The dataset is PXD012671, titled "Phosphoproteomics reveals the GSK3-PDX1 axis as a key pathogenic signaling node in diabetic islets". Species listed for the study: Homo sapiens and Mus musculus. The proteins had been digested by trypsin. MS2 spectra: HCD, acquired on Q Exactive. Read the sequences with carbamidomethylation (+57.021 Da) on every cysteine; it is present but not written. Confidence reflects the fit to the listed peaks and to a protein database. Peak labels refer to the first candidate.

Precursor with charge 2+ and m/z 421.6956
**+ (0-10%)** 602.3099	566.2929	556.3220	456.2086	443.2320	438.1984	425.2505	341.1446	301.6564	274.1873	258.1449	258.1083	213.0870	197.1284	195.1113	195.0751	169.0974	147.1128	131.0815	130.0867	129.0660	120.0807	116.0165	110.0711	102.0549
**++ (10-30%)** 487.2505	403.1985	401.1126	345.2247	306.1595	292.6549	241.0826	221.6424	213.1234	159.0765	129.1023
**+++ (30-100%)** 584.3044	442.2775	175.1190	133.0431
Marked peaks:
- y1, 175.1190
- y2, 274.1873
- y3, 345.2247
- y4, 442.2775
- y4 2+, 221.6424
- y5, 602.3099
- y5 2+, 301.6564
- b2, 241.0826
- b3, 401.1126
- y4-NH3, 425.2505
- a1, 102.0549
- a2, 213.0870
- int. PA, 169.0974
- immonium C(cam), 133.0431
Hits:
  EE(-h2o)CPAVR - 45%
  E(-h2o)ECPAVR - 45%